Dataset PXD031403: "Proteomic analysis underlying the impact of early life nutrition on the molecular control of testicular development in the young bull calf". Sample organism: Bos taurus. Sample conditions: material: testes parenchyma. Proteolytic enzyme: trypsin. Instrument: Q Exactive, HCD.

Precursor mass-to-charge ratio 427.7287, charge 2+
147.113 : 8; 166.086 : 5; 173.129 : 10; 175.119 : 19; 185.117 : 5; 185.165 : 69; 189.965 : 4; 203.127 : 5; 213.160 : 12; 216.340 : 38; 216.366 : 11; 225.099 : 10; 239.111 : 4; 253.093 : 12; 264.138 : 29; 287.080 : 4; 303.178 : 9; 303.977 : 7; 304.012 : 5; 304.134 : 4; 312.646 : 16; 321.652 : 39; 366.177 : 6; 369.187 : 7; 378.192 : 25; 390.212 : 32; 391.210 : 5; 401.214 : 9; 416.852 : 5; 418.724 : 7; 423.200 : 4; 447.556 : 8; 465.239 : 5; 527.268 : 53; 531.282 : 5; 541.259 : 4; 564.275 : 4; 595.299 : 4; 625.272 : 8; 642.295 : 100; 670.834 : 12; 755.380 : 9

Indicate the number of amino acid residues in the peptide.
The peptide has 8 residues.

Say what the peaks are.
642.295 y6
185.165 a2
527.268 y5
321.652 y6++
390.212 y4
264.138 y5++
378.192 y7++
175.119 y1
312.646 y6-H2O++
253.093 int DH
213.160 b2
225.099 int HS
303.178 y3
755.380 y7
625.272 y6-NH3
418.724 precursor-H2O++
369.187 y7-H2O++
366.177 int IDH

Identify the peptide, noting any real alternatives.
VIDHSGAR [0.99]

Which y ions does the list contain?
y1, y3, y4, y5, y6 and y7.